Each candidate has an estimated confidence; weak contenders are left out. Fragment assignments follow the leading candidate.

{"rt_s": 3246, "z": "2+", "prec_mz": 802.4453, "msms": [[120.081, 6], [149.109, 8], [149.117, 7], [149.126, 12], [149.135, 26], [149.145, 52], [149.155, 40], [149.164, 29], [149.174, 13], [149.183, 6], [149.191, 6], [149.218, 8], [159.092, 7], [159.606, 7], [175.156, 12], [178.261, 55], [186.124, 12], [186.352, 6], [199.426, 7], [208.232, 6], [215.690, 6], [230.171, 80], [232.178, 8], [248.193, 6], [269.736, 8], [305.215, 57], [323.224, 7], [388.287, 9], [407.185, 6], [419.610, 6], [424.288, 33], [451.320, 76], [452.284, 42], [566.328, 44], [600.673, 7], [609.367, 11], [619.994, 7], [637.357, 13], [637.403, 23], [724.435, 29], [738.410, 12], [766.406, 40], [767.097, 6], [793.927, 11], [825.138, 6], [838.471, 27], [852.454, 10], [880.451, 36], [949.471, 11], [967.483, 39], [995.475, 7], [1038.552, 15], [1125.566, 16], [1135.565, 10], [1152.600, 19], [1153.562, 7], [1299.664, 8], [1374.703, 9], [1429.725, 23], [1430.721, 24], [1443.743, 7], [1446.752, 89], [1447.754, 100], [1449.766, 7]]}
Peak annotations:
y1: 451.32
y2: 637.40
y3: 724.44
y4: 838.47
y6: 1038.55
y7: 1152.60
b1: 452.28
b2: 566.33
b4: 766.41
b5: 880.45
b6: 967.48
b7: 1153.56
b6-H2O: 949.47
a1: 424.29
a3: 609.37
a4: 738.41
a5: 852.45
a7: 1125.57
precursor-NH3 2+: 793.93
imm F: 120.08
imm W: 159.09
tag ion: 305.22
Suggested sequence: (+304.21)-FNAENSWK(+304.21)
Probability correct: 99%
Formula: C61[13C]14H112N14[15N]4O20
Precursor error: +6.8 ppm
Bonds covered: 6 of 7
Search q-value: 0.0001
From protein: Aldehyde oxidase 1 (Aox1, O54754)
Protein's organism: Mus musculus

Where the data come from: Species of origin: Mus musculus. Conditions of this sample: material: heart. Proteins were proteolysed with trypsin. For these measurements the instrument was Orbitrap Fusion Lumos and fragmentation was done by HCD.